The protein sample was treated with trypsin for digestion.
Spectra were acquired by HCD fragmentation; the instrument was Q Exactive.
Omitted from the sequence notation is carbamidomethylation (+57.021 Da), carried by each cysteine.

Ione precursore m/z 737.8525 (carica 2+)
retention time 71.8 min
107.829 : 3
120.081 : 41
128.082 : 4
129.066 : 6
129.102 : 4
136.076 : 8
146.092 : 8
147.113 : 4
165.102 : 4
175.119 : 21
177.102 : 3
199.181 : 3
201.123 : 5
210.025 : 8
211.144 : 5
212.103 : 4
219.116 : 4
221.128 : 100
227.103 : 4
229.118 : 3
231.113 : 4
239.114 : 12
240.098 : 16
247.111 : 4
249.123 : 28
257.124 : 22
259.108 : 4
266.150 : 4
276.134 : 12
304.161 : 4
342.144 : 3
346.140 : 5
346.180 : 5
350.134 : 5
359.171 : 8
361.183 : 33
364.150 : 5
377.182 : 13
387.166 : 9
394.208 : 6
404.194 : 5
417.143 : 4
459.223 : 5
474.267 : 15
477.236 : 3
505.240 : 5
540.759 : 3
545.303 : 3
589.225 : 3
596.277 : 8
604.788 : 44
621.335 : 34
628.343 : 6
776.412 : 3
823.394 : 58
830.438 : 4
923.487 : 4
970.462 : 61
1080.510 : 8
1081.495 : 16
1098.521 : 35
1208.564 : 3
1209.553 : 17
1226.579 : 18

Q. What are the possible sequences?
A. TFQQFSDFLGER (99%)

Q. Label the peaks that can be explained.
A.
* 120.081 = F immonium
* 175.119 = y1
* 221.128 = a2
* 231.113 = b2-H2O
* 249.123 = b2
* 257.124 = internal QQ
* 276.134 = internal FQ
* 304.161 = y2
* 350.134 = internal FSD
* 359.171 = b3-H2O
* 361.183 = y3
* 377.182 = b3
* 404.194 = internal FQQ
* 474.267 = y4
* 505.240 = b4
* 540.759 = y9-H2O++
* 604.788 = y10-H2O++
* 621.335 = y5
* 823.394 = y7
* 970.462 = y8
* 1080.510 = y9-H2O
* 1081.495 = y9-NH3
* 1098.521 = y9
* 1208.564 = y10-H2O
* 1209.553 = y10-NH3
* 1226.579 = y10

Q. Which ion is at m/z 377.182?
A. Peak at m/z 377.182, assigned b3: the first 3 residues (TFQ), charge 1+.

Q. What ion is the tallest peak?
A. At m/z 221.128: a2, corresponding to the first 2 residues (TF), charge 1+, minus CO.

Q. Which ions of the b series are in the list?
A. b2, b3 and b4.